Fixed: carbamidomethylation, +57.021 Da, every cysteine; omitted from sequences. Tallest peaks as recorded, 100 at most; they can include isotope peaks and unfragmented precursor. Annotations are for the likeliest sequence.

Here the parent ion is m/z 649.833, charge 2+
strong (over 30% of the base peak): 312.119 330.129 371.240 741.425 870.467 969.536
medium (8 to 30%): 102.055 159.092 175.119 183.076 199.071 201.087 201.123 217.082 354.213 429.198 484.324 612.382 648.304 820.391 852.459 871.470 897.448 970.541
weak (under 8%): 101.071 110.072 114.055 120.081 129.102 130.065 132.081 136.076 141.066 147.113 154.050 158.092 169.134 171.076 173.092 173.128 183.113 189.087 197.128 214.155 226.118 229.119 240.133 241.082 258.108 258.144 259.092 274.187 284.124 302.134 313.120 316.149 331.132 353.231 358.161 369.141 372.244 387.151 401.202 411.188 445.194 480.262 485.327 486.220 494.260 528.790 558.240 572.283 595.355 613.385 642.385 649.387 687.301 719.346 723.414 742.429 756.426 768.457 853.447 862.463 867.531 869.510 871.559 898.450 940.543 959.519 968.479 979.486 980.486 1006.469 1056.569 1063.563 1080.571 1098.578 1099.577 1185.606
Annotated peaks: y1 +R (175.119) | y2 +V (274.187) | y3 +P (371.240) | y4 +I (484.324) | y5 +Q (612.382) | y6 +E (741.425) | y7 +E (870.467) | y8 +V (969.536) | y9 +E (1098.578) | y10 +S (1185.606) | b1 +[Acetyl]-A (114.055) | b2 +S (201.087) | b3 +E (330.129) | b4 +V (429.198) | b5 +E (558.240) | y1-NH3 (158.092) | y3-H2O (353.231) | y3-NH3 (354.213) | y5-NH3 (595.355) | y6-H2O (723.414) | y7-H2O (852.459) | y7-NH3 (853.447) | y9-H2O (1080.571) | b2-H2O (183.076) | b3-H2O (312.119) | b4-H2O (411.188) | a2 (173.092) | a3 (302.134) | a4 (401.202) | PV-CO internal (169.134) | SE-CO internal (189.087) | PV internal (197.128) | SE-H2O internal (199.071) | EV-CO internal (201.123) | SE internal (217.082) | EV internal (229.119) | EE-H2O internal (241.082) | EQ internal (258.108) | EE internal (259.092) | SEV internal (316.149) | EVE internal (358.161) | EEQ-H2O internal (369.141) | EEQ internal (387.151) | SEVE internal (445.194) | VEEQ internal (486.220) | imm(Q) (101.071) | imm(E) (102.055) | b3-H2O M+1 (313.120) | b3 M+1 (331.132) | y3 M+1 (372.244) | y4 M+1 (485.327) | y5 M+1 (613.385) | y6 M+1 (742.429) | y7 M+1 (871.470) | y8 M+1 (970.541) | y9 M+1 (1099.577)
Top hit: [Acetyl]-ASEVEEQIPVR (prob. 0.99)
Mods: acetylation on the N-terminus
Backbone bonds with an ion: 10 of 10
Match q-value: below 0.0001
From protein: Lipid droplet-associated hydrolase (Ldah, Q8BVA5)
Location: 2-12
Organism: Mus musculus
Precursor neutral mass: 1297.651 Da

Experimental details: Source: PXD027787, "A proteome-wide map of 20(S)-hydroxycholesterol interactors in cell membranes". Sample from Mus musculus. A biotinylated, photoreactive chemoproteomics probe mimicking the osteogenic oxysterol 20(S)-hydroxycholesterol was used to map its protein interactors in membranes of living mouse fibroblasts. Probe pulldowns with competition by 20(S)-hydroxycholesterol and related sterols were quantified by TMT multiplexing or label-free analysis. Conditions of this sample: strain: NIH3T3; material: cell lysate; extract: biotinylated 20(S)-hydroxycholesterol probe pulldown. The protease used was trypsin. Fragmentation technique: HCD.